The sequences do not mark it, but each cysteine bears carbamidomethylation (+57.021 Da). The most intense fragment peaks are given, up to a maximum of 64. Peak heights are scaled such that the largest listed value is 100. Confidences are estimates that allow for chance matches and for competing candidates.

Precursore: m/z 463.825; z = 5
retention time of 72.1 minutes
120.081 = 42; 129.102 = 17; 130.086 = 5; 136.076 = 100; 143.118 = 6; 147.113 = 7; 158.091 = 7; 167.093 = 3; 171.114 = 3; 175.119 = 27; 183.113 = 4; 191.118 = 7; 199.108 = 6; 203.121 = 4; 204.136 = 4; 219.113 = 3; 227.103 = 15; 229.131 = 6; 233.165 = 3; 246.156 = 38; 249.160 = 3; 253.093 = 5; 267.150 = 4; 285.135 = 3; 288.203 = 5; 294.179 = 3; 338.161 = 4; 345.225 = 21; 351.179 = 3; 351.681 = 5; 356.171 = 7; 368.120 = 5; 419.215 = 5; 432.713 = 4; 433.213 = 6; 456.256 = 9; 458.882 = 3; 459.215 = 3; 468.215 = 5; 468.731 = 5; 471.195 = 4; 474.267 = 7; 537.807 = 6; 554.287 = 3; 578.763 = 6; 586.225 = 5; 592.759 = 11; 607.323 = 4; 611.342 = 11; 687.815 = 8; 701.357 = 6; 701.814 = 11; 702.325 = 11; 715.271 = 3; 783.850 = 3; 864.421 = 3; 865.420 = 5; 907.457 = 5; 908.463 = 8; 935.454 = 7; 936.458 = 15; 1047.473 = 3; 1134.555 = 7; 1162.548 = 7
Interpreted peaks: y1 (175.12), y2 (246.16), y3 (345.23), y4 (474.27), y9²⁺ (554.29), y11²⁺ (701.36), b2 (219.11), b3 (356.17), b4 (471.20), b5 (586.23), b6 (715.27), b12²⁺ (701.81), b12³⁺ (468.22), y1-NH3 (158.09), y2-NH3 (229.13), y4-H2O (456.26), b3-H2O (338.16), a2 (191.12), internal VA-CO (143.12), internal VA (171.11), internal HD (253.09), internal FH (285.14), internal HDD (368.12), immonium F (120.08), immonium Y (136.08)
Leading candidate: AFHDDEKAFFGHYLYEVAR
Estimated probability: 0.99
PTMs: none
Theoretical neutral mass: 2314.0807 Da
Bonds covered: 12 of 18
Neutral mass: 2314.089 Da
Order taken from the database: A1-F2, K7-A8, G11-H12, Y13-Y15

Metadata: Protein digestion was performed with trypsin. Setup: Q Exactive, HCD.